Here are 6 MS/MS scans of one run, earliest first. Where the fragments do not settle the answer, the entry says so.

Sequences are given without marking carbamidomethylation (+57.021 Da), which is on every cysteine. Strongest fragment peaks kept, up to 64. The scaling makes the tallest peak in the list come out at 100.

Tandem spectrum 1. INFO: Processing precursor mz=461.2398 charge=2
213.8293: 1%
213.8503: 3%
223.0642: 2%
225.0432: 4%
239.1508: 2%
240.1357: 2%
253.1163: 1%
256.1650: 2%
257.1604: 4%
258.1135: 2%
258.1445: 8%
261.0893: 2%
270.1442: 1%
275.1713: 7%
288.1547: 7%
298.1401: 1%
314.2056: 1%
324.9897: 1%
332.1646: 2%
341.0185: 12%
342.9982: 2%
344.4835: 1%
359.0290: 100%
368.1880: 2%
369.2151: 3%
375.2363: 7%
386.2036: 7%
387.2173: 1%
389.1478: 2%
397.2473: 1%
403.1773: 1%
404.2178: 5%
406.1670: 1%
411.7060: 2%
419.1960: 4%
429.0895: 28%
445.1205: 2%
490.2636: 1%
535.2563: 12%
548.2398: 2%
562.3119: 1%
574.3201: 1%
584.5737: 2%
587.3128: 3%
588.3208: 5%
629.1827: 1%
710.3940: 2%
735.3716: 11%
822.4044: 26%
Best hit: VSK[Lactyl]MEQK
Match confidence: strong, 90%
Mods: lactylation on K3
Explained intensity: 31%
From protein: Nibrin (NBN, O60934)
Protein positions: 386-392
Peak annotations: y2-H2O = 257.1604 | y2-NH3 = 258.1445 | y2 = 275.1713 | y5++ = 368.1880 | b3-H2O = 369.2151 | y3-H2O = 386.2036 | MEQ internal = 389.1478 | y3 = 404.2178 | y6++ = 411.7060 | SK[Lactyl]M internal = 419.1960 | y4 = 535.2563 | SK[Lactyl]ME internal = 548.2398 | y5 = 735.3716 | y6 = 822.4044

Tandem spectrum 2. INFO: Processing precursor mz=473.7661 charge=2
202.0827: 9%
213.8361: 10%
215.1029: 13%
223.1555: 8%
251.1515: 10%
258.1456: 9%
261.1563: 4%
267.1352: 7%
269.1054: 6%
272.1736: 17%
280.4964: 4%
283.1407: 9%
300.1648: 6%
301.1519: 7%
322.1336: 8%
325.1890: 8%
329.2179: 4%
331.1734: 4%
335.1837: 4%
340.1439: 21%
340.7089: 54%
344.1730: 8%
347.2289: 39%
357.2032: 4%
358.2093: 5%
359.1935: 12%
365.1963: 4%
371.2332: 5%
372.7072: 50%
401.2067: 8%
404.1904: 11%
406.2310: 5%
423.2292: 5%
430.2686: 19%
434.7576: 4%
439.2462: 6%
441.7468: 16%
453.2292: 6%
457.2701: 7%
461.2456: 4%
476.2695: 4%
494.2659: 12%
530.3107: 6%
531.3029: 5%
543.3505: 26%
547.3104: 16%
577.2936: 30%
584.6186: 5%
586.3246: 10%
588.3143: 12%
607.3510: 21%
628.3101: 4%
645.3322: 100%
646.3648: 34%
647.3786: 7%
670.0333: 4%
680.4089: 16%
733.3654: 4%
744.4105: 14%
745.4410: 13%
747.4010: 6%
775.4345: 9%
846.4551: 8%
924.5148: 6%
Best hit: NSVVAEK[Lactyl]K
Match confidence: strong, 85%
Mods: lactylation on K7
Explained intensity: 17%
From protein: PWWP domain-containing protein 2A (PWWP2A, Q96N64)
Protein positions: 327-334
Peak annotations: b2 = 202.0827 | b3-H2O = 283.1407 | b3 = 301.1519 | y2-H2O = 329.2179 | y2 = 347.2289 | y3 = 476.2695 | y4 = 547.3104 | y5 = 646.3648 | y6 = 745.4410

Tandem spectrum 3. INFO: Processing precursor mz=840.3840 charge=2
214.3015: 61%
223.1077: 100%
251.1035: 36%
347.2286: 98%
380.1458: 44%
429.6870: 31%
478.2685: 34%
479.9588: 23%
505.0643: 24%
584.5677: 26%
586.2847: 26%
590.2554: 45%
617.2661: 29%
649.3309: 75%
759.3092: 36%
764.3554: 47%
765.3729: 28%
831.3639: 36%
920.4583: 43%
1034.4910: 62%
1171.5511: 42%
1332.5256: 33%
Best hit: SYEQHNGVDGNMK[Lactyl]K as its M+1 isotope
Match confidence: moderate, 70%
Peak annotations: a2 = 223.1077 | b2 = 251.1035 | y2 = 347.2286 | b3 = 380.1458 | y3 = 478.2685 | y10++ = 586.2847 | y5 = 649.3309 | b6 = 759.3092 | y6 = 764.3554 | precursor-NH3++ = 831.3639 | y8 = 920.4583 | y9 = 1034.4910 | y10 = 1171.5511 | b12 = 1332.5256

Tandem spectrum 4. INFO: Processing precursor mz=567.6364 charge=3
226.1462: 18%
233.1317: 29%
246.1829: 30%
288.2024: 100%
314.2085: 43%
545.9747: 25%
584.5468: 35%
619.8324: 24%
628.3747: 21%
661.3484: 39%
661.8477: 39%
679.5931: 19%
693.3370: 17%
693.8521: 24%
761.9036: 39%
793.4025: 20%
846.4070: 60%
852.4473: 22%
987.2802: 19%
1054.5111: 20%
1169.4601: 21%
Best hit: IK[Lactyl]M[Oxidation]IASDSHRPEVK as its M+2 isotope
Match confidence: weak, 40%
Peak annotations: y2 = 246.1829 | b2 = 314.2085 | y11++ = 619.8324 | y5 = 628.3747 | y12-CH4SO++ = 661.3484 | y12-CH4SO++ iso1 = 661.8477 | y12++ = 693.3370 | y13++ = 793.4025 | y9 = 1054.5111

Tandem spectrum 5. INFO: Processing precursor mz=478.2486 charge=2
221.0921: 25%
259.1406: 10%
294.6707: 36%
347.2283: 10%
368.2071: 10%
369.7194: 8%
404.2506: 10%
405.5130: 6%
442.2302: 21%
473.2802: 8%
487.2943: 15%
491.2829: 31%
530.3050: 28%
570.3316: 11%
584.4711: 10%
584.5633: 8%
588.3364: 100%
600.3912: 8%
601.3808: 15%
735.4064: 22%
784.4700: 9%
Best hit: GYFPSGK[Lactyl]K
Match confidence: moderate, 70%
Peak annotations: b2 = 221.0921 | y5++ = 294.6707 | y2 = 347.2283 | y6++ = 368.2071 | y3 = 404.2506 | PSGK[Lactyl] internal = 442.2302 | y4 = 491.2829 | y5-H2O = 570.3316 | y5 = 588.3364 | y6 = 735.4064

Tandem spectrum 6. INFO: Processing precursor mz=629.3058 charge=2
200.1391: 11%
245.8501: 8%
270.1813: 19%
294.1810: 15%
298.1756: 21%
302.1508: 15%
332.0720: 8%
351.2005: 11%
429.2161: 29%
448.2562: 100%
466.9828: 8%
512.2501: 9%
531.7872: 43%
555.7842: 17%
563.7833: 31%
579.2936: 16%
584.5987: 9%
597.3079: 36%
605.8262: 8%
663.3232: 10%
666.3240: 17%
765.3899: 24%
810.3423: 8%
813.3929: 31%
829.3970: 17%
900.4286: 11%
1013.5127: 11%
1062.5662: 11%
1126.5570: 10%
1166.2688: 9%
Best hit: M[Oxidation]PK[Lactyl]FSMPGFK
Match confidence: moderate, 75%
Peak annotations: y2 = 294.1810 | PGF internal = 302.1508 | y3 = 351.2005 | y4 = 448.2562 | y9++ = 555.7842 | y5 = 579.2936 | y6 = 666.3240 | b6 = 810.3423 | y7 = 813.3929 | b8-CH4SO = 900.4286 | y8 = 1013.5127

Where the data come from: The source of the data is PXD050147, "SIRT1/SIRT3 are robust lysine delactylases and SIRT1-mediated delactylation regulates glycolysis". In terms of species, the sample is from Homo sapiens. Recorded for this sample: strain: HepG2; material: cells; health: hepatoblastoma; genotype: SIRT1 knockout; extract: lysine lactylation peptide enrichment (pan anti-Kla). Protease: trypsin. For these measurements the instrument was Q Exactive HF and fragmentation was done by HCD.